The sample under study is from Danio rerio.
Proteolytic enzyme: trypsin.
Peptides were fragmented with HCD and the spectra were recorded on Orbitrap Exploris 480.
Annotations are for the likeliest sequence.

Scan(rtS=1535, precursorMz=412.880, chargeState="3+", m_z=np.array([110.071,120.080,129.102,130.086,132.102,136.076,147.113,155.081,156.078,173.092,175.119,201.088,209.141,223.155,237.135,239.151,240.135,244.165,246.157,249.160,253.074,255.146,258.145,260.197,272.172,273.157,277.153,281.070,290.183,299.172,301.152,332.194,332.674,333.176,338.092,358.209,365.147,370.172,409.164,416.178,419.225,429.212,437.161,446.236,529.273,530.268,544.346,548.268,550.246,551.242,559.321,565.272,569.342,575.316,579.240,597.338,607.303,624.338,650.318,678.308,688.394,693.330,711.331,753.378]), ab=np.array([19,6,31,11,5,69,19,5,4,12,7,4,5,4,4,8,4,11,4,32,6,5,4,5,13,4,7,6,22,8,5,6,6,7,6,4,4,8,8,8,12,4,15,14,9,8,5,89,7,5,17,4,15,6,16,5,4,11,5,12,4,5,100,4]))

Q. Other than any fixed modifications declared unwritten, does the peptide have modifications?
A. Nope.

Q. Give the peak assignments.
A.
- y1-H2O, 129.102
- y1-NH3, 130.086
- imm Y, 136.076
- y1, 147.113
- y2-NH3, 258.145
- a3, 273.157
- b3, 301.152
- y3, 332.194
- b4, 416.178
- y4-NH3, 429.212
- y4, 446.236
- y5, 559.321
- b5, 579.240
- a6, 650.318
- b6, 678.308

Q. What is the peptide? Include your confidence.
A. KGDDYVINGQK
Reliability: high, 99%

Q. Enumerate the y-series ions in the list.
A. y1, y3, y4 and y5.